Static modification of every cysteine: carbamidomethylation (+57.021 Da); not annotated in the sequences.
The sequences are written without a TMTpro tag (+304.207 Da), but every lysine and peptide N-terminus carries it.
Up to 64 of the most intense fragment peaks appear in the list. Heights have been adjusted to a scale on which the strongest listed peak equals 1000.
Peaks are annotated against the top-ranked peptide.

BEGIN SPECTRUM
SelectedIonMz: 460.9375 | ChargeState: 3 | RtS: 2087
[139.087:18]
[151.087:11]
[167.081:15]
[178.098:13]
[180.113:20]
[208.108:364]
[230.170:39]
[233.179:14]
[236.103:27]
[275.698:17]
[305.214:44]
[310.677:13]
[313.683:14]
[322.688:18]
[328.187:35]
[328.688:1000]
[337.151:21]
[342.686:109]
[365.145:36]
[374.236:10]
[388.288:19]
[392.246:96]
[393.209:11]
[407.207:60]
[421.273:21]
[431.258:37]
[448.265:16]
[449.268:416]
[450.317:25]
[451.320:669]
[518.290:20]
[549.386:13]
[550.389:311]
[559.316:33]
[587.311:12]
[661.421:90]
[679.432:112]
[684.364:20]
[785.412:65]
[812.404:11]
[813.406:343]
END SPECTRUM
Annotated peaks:
m/z 451.320: y1
m/z 449.268: b2
m/z 813.406: b6-18
m/z 550.389: y2
m/z 679.432: y3
m/z 392.246: b1
m/z 661.421: y3-18
m/z 305.214: cleaved tag
m/z 431.258: b2-18
m/z 421.273: a2
m/z 518.290: b3
m/z 684.364: b5-18
m/z 275.698: y2^2
m/z 587.311: b4-18
What it could be:
1. SGS(-18.01)SPEVK	55%
2. SGSS(-18.01)PEVK	35%
Protein's organism: Homo sapiens
Precursor neutral mass: 1379.791 Da

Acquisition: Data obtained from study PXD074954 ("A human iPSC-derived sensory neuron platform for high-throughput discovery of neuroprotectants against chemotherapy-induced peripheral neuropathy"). Sampled organism(s): Homo sapiens. The sample: run type: fraction series; extract: Fe-NTA phosphopeptide enrichment; fraction: 2. Cleavage enzyme: trypsin. Spectra were recorded on Orbitrap Ascend using HCD fragmentation.